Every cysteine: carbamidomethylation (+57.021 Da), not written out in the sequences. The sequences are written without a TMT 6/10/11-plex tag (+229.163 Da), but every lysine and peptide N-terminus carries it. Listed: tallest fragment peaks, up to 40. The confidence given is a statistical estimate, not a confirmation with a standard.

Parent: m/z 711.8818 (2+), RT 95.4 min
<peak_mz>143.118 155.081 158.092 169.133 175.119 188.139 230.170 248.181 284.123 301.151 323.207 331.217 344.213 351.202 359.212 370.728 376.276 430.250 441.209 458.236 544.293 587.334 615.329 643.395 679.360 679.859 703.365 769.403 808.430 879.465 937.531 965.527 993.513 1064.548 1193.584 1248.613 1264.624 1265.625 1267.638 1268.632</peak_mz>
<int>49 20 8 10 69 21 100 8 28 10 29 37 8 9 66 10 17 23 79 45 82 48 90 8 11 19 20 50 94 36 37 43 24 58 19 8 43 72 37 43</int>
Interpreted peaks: whole tag = 230.170 | y8 = 808.430 | b4 = 615.329 | b3 = 544.293 | y4-NH3 = 441.209 | y1 = 175.119 | b1 = 359.212 | y11 = 1064.548 | b6 = 769.403 | a4 = 587.334 | y4 = 458.236 | b8 = 965.527 | a8 = 937.531 | a1 = 331.217 | y9 = 879.465 | internal PGE = 284.123 | y10 = 993.513 | b2 = 430.250 | p-NH3²⁺ = 703.365 | internal PG = 155.081 | internal PGPV = 351.202 | y1-NH3 = 158.092
Possible peptides:
1) EANAPGPVPGER, firm, 99%
Mods: only the fixed ones
Formula: C58[13C]4H100N17[15N]O20
Theoretical neutral mass: 1421.7466 Da
Error: +1.7 ppm
Cleavages seen: 7 of 11
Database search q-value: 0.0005
Species: Homo sapiens

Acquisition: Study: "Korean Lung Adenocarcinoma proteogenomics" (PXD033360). The biological material was derived from Homo sapiens. Cryo-pulverized tissue lysed in 8 M urea, reduced, alkylated, LysC/trypsin digested, TMT 10-plex labelled, high-pH reversed-phase fractionated (24 fractions), nanoLC C18 50 cm, 180 min gradient, Q Exactive DDA HCD. The sample: material: lung tissue; clinical group: never-smoker lung adenocarcinoma without EGFR or ALK alteration; extract: tryptic peptides, high-pH reversed-phase fraction, global proteome; fraction: 8. Digestion enzyme: trypsin. Run on Q Exactive, fragmented with HCD.